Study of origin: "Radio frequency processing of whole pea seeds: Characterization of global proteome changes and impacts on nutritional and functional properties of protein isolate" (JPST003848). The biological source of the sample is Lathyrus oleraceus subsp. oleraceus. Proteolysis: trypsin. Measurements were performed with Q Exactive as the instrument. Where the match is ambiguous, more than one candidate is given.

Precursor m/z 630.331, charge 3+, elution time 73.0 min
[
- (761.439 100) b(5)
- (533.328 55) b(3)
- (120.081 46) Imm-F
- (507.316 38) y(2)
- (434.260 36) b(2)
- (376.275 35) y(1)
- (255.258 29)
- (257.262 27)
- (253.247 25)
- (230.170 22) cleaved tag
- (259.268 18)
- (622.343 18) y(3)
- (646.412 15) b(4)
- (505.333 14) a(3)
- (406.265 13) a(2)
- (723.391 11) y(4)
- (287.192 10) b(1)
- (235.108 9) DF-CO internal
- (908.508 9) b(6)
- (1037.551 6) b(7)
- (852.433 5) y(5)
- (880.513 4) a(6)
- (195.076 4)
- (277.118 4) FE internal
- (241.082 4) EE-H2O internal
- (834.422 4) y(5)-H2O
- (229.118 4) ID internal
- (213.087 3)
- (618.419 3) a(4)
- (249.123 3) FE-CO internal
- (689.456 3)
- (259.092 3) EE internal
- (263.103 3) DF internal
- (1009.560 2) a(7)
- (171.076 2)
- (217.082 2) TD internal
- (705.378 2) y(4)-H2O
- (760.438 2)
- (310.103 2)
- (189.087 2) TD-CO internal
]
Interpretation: (tmt)-GFVIDFEETDMK(tmt)
Posterior probability: 99%
Modified residues: a TMT 6/10/11-plex tag on the N-terminus and a TMT 6/10/11-plex tag on K12
Calculated mass: 1887.9694 Da
Bonds covered: 11 of 11
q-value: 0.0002
Protein's organism: Pisum sativum
Order not shown by the fragments: none